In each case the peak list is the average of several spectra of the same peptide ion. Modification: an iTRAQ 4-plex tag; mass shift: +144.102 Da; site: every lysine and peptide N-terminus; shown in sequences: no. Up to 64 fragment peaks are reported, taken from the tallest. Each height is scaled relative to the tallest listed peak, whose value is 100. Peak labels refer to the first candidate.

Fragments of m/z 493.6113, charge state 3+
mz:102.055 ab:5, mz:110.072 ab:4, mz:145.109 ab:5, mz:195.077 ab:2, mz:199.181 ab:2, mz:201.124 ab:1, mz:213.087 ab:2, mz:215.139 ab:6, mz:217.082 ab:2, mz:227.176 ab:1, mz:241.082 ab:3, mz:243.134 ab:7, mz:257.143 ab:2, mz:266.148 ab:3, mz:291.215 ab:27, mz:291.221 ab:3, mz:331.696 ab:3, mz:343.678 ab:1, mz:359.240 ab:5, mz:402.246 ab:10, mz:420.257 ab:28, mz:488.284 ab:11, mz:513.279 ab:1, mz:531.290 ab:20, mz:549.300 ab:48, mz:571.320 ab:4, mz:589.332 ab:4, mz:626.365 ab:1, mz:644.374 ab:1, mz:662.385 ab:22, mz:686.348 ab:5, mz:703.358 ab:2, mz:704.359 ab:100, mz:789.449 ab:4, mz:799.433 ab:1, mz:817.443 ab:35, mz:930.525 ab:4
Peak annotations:
m/z 291.215: y1 +K
m/z 420.257: y2 +E
m/z 549.300: y3 +E
m/z 662.385: y4 +L
m/z 331.696: y4^2
m/z 359.240: b2 +TI
m/z 488.284: b3 +E
m/z 589.332: b4 +T
m/z 704.359: b5 +D
m/z 817.443: b6 +I
m/z 930.525: b7 +L
m/z 402.246: y2-H2O
m/z 531.290: y3-H2O
m/z 266.148: y3-H2O^2
m/z 644.374: y4-H2O
m/z 571.320: b4-H2O
m/z 686.348: b5-H2O
m/z 799.433: b6-H2O
m/z 789.449: a6
m/z 199.181: int IL-CO
m/z 215.139: int IE-CO
m/z 217.082: int TD
m/z 227.176: int IL
m/z 243.134: int IE
m/z 102.055: imm(E)
m/z 145.109: whole tag
Top hit: TIETDILEEK (prob. 0.99)
Elemental formula: C59[13C]6H111N13[15N]2O23; Residues the ladder does not order: T1-I2

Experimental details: Sample organism: Plasmodium falciparum. Dissociation method: HCD.